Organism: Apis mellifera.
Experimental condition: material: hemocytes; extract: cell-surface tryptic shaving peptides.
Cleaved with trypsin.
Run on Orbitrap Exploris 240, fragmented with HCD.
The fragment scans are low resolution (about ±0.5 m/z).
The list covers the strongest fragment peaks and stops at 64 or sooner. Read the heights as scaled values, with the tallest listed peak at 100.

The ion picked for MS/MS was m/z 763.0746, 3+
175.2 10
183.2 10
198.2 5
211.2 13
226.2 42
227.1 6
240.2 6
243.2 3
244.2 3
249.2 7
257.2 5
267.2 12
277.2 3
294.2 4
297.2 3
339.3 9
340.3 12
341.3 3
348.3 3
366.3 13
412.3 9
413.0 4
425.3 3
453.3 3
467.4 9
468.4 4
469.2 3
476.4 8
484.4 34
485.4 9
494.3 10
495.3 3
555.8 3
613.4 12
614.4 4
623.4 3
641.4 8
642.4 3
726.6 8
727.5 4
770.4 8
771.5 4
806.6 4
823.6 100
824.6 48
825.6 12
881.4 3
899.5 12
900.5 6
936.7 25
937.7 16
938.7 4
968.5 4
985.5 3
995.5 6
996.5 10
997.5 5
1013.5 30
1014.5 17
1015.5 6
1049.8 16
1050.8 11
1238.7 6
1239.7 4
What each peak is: y1 +R at 175.2, y4 +PLV at 484.4, y6 +LE at 726.6, y7 +P at 823.6, y7²⁺ at 412.3, y8 +L at 936.7, y9 +I at 1049.8, b2 +EH at 267.2, b3 +V at 366.3, b4 +Q at 494.3, b5 +F at 641.4, b6 +E at 770.4, b7 +E at 899.5, b8 +N at 1013.5, b9²⁺ +P at 555.8, b10 +Q at 1238.7, y4-NH3 at 467.4, y7-NH3 at 806.6, b2-H2O at 249.2, b3-H2O at 348.3, b4-H2O at 476.4, b5-H2O at 623.4, b7-H2O at 881.4, b8-H2O at 995.5, b8-NH3 at 996.5, a8 at 985.5, y5 or a5 at 613.4, y4 iso1 at 485.4, b4 iso1 at 495.3, b5 iso1 at 642.4, y6 iso1 at 727.5, b6 iso1 at 771.5, y7 iso1 at 824.6, b7 iso1 at 900.5, y8 iso1 at 937.7, b8-NH3 iso1 at 997.5, b8 iso1 at 1014.5, y9 iso1 at 1050.8, b10 iso1 at 1239.7
Best hit: EHVQFEENPQILPLEPLVR, 99%
Mods: none
Molecular formula: C104H163N27O31
Share of listed intensity explained: 75%
Stretches of unproven order: E1-H2, L14-E15, P16-V18